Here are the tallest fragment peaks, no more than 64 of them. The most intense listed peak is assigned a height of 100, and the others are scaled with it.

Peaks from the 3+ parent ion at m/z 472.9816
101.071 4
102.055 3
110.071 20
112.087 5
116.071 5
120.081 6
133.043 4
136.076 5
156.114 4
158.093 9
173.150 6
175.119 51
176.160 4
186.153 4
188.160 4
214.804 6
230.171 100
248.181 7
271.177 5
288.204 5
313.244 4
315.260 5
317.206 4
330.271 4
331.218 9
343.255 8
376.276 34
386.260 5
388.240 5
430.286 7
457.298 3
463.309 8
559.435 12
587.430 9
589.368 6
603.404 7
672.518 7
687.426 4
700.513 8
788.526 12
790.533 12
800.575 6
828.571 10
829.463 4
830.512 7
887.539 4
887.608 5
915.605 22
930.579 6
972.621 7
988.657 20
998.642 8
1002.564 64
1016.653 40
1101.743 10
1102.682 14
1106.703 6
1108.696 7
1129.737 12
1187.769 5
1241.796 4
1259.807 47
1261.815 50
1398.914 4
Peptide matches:
1. [+229.1629]-K[+229.1629]LQSTLLR (prob. 99%)
PTMs: a TMT 6/10/11-plex tag on the N-terminus and a TMT 6/10/11-plex tag on K1 | Molecular formula: C58[13C]8H119N15[15N]2O16 | Explained intensity: 46% | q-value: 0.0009 | Protein: Nucleolus and neural progenitor protein (NEPRO, Q6NW34) | Protein positions: 460-467 | Measured neutral mass: 1415.923 Da | Residues whose order the peaks leave open: none
Peaks accounted for:
ion	m/z
intact tag	230.17
y1	175.12
b5	1016.65
b4	915.61
a5	988.66
b6	1129.74
a1	559.44
b3	828.57
a6	1101.74
b1	587.43
y1-NH3	158.09
b2	700.51
b5-H2O	998.64
a2	672.52
y7	830.51
y5	589.37
a3	800.58
y2	288.20
y2-NH3	271.18
imm(R-NH3)	112.09
a4	887.61
imm(Q)	101.07

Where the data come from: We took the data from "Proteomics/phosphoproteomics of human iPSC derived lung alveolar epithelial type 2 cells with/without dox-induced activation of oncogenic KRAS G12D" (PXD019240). The analysed material came from Homo sapiens. The sample: strain: iPSC line with NKX2-1 GFP and SFTPC tdTomato reporters; material: iPSC-derived alveolar epithelial type 2 cells; genotype: doxycycline-inducible KRAS G12D in AAVS1; extract: whole proteome; tmt mix: doxycycline vs vehicle. Enzymatic digestion was performed using trypsin. The mass spectrometer used for acquisition was Q Exactive HF-X. These are deconvoluted peaks, so an ion of higher charge, the precursor included, can appear at its 1+ m/z.